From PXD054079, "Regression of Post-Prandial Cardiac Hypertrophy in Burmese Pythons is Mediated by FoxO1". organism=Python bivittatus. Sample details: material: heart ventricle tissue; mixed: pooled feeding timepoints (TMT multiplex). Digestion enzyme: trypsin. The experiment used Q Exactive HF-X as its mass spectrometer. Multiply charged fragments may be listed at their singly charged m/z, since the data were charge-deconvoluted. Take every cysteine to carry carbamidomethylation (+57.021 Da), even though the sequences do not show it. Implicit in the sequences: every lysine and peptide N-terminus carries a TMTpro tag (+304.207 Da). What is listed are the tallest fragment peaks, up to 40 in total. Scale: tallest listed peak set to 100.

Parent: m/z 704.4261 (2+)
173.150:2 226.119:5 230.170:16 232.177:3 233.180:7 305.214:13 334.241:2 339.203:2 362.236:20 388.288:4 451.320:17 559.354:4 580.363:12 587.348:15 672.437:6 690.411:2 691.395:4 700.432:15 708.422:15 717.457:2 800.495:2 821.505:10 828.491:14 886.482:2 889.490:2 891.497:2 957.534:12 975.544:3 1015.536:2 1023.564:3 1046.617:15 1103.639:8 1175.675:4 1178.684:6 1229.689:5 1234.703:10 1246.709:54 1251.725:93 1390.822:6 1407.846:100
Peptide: GPQLQEK
Conf.: near certain, 99%
PTMs: only the fixed ones
Molecular formula: C50[13C]14H108N12[15N]4O18
Bond coverage: 5 of 6
Species: Python bivittatus
Observed mass: 1406.838 Da
Order taken from the database: P2-Q3
Fragment ions:
| m/z | ion |
|---|---|
| 451.320 | y1 |
| 580.363 | y2 |
| 708.422 | y3 |
| 821.505 | y4 |
| 1046.617 | y6 |
| 362.236 | b1 |
| 587.348 | b3 |
| 700.432 | b4 |
| 828.491 | b5 |
| 957.534 | b6 |
| 690.411 | y3-H2O |
| 691.395 | y3-NH3 |
| 334.241 | a1 |
| 559.354 | a3 |
| 672.437 | a4 |
| 800.495 | a5 |
| 1407.846 | parent |
| 339.203 | internal PQL |
| 305.214 | cleaved tag |